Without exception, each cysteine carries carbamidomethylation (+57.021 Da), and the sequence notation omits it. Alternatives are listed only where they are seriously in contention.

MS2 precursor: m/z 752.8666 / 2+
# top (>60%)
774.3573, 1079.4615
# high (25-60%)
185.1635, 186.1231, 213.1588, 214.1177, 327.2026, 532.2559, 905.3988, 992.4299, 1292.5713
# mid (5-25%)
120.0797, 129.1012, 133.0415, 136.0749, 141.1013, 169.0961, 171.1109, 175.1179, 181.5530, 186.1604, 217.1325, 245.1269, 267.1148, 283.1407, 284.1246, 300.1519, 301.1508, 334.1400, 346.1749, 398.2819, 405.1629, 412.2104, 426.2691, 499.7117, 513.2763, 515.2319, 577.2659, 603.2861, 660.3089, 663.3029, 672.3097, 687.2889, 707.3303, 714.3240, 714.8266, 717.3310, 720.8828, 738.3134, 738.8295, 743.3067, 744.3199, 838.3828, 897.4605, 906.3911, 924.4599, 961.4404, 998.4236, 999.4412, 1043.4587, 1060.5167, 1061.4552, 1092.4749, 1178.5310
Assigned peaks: y11 1079.46 | y8 774.36 | b3 327.20 | y10 992.43 | y9 905.40 | a2 185.16 | int(VN-CO) 186.12 | b2 213.16 | int(VN) 214.12 | y13 1292.57 | y4 532.26 | y1 175.12 | y7 717.33 | y12 1178.53 | y4-NH3 515.23 | int(AP) 169.10 | y6 660.31 | int(AP-CO) 141.10 | int(GGAP) 283.14 | b4 426.27 | y11-H2O 1061.46 | y5 603.29 | int(NVS) 301.15
Assignment: LVNVSSMGGGAPMER (0.99)
Calculated monoisotopic mass: 1503.7174 Da; Source protein: 17-beta-hydroxysteroid dehydrogenase type 2 (HSD17B2, P37059); Species: Homo sapiens

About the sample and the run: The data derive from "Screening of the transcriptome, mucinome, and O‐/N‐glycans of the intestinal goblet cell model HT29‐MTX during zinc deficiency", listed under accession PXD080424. The sample was taken from Homo sapiens. The peptides result from digestion with trypsin. The instrument in this experiment was Orbitrap Eclipse; ions were fragmented by HCD.